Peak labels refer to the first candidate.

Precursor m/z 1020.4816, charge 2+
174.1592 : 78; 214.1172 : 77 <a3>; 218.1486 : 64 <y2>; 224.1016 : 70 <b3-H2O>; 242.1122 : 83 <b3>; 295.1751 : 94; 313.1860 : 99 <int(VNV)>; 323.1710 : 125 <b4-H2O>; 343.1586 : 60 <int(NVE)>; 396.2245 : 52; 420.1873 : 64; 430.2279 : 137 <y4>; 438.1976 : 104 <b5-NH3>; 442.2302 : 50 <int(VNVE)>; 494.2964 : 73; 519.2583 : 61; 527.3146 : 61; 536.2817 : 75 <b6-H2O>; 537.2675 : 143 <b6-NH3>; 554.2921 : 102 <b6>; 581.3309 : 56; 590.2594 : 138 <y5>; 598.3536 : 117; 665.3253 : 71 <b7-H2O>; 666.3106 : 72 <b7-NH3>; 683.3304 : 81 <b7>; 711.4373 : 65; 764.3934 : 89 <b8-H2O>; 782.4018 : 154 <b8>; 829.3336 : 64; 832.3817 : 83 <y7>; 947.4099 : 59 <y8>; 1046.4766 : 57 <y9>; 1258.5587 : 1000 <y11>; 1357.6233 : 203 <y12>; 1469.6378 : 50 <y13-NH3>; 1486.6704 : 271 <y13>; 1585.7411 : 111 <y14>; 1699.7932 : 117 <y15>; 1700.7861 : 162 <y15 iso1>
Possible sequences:
* GPSVNVEVPDVDLEC(cam)PDAK (firm, 99%)
Calculated mass: 2038.9517 Da
Error: -1.5 ppm
Cleavages seen: 12 of 18
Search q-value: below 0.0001
Protein: Neuroblast differentiation-associated protein AHNAK isoform X20 (Ahnak, A0A9J7GVT0)
Location: 2010-2028
Species: Cricetulus griseus
Observed mass: 2038.949 Da
Stretches of unproven order: G1-S3, P9-D10, L13-E14, P16-D17, A18-K19

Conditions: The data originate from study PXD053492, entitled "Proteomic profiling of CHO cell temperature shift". The sample was prepared from Cricetulus griseus. The sample: strain: CHO-K1 (monoclonal antibody producing); material: cells; medium: SFM-II; treatment: 37 °C (no shift). Protease: trypsin. Precursors were fragmented using HCD; instrument: Orbitrap Eclipse.